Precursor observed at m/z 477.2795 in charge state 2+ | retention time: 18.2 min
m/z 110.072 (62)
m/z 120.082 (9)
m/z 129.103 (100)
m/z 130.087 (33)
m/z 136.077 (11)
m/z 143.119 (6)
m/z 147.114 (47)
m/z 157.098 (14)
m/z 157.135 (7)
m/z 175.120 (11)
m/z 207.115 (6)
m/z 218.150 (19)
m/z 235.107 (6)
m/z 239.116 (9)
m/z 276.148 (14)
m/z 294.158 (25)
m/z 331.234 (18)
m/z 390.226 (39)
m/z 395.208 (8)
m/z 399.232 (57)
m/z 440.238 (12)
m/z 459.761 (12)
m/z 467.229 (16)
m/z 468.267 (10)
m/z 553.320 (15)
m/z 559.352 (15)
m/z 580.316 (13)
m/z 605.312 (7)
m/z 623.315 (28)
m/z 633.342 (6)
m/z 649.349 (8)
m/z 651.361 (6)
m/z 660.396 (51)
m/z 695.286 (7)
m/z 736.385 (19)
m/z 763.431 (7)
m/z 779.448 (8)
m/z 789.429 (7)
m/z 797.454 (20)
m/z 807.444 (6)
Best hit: GVHTLDLAK [secure]
Mods: none
Bond coverage: 6 of 8
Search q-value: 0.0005
Neutral mass: 952.544 Da
Order not fixed by the main ion series: G1-V2, L5-D6
Labelled peaks: a(2) = 129.10; H immonium = 110.07; y(7)²⁺ = 399.23; y(6) = 660.40; y(1) = 147.11; y(7)-H2O²⁺ = 390.23; y(1)-NH3 = 130.09; b(6) = 623.32; b(3) = 294.16; y(7) = 797.45; y(2) = 218.15; y(3) = 331.23; internal-HTLD = 467.23; y(5) = 559.35; b(3)-H2O = 276.15; b(2) = 157.10; prec-H2O²⁺ = 468.27; internal-HT = 239.12; b(4) = 395.21; y(7)-H2O = 779.45; b(6)-H2O = 605.31; b(8)-H2O = 789.43; b(8) = 807.44

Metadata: Organism of origin: Acididesulfobacillus acetoxydans. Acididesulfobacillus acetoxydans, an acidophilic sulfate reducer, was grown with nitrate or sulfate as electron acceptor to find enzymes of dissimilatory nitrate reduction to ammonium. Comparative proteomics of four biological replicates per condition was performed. Peptides were produced with trypsin as the protease. MS/MS on Orbitrap Exploris 480, fragmentation by HCD.